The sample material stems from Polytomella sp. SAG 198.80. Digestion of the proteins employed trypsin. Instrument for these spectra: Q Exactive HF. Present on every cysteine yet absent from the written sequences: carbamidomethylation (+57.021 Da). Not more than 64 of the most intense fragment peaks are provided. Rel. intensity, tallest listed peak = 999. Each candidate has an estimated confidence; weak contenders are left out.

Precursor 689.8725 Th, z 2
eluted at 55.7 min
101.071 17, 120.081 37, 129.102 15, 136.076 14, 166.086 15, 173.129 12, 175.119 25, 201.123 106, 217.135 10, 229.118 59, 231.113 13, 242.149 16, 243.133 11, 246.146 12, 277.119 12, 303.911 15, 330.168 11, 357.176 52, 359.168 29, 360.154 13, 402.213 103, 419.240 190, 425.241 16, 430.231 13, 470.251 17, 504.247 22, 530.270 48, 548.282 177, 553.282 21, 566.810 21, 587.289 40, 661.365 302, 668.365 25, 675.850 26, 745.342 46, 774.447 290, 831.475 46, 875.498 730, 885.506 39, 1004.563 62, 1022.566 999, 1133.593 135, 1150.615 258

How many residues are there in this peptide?
Peptide length = 11 residues.

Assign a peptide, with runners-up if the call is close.
DLQFTLIEPFR
Estimated confidence: 99%
Next best: nothing close

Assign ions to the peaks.
101.07 = imm(Q), 120.08 = imm(F), 175.12 = y1, 201.12 = a2, 229.12 = b2, 242.15 = LQ internal, 243.13 = IE internal, 357.18 = b3, 402.21 = y3-NH3, 419.24 = y3, 504.25 = b4, 530.27 = y4-H2O, 548.28 = y4, 566.81 = y9-H2O²⁺, 587.29 = b5-H2O, 661.37 = y5, 774.45 = y6, 875.50 = y7, 1004.56 = y8-H2O, 1022.57 = y8, 1133.59 = y9-NH3, 1150.62 = y9

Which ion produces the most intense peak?
m/z 1022.566 is due to y8, that is, the last 8 residues (FTLIEPFR), charge 1+.